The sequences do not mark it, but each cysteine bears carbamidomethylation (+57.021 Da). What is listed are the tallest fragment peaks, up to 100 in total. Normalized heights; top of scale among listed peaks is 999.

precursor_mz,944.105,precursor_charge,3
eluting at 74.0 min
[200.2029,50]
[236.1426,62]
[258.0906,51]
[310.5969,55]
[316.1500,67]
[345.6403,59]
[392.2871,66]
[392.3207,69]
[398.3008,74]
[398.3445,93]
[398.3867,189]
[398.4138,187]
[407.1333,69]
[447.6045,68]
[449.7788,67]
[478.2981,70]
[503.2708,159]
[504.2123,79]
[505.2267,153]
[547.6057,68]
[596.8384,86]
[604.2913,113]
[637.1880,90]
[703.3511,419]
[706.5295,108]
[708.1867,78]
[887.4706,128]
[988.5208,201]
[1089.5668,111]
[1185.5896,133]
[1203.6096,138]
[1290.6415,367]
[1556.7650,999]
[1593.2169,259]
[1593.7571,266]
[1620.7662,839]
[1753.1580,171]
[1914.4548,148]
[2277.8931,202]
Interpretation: MGSLDVPSTGSVNDFLKDAYEVGEDGK (toss-up, 60%)
Precursor neutral mass: 2829.293 Da
Peak identities: 258.0906 b(3)-H2O, 504.2123 b(5), 505.2267 y(5), 604.2913 y(6), 1620.7662 b(16)

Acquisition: Species sampled: Schistosoma mansoni. Recorded for this sample: material: esophageal fragment of adult worm; time: adult, 45 days after mouse infection. Enzyme used for proteolysis: trypsin. Instrument: Q Exactive HF.